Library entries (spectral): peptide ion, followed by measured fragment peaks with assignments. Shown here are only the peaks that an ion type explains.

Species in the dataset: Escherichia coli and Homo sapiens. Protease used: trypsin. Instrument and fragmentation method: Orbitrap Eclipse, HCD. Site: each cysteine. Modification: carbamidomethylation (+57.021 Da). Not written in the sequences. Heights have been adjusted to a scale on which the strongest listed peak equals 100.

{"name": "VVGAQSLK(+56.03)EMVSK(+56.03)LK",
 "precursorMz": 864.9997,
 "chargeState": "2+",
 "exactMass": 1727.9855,
 "data": [[129.102,14,"y1-H2O"],[147.113,12,"y1"],[171.149,49,"a2"],[199.144,26,"b2"],[256.166,41,"b3"],[257.125,16,"int. GAQ"],[260.197,16,"y2"],[299.208,16,"a4"],[327.203,18,"b4"],[356.193,23,"int. VGAQ"],[385.245,10,"int. SLK(+56.03)"],[444.319,22,"y3"],[455.261,11,"b5"],[531.351,66,"y4"],[630.419,26,"y5"],[692.898,15,"y11-H2O(2+)"],[761.459,43,"y6"],[890.502,71,"y7"],[1074.623,100,"y8"],[1187.706,45,"y9"],[1274.738,99,"y10"],[1385.771,14,"y11-NH3"],[1402.798,30,"y11"],[1530.853,38,"y13"]]}
Confidence: fairly high, 90%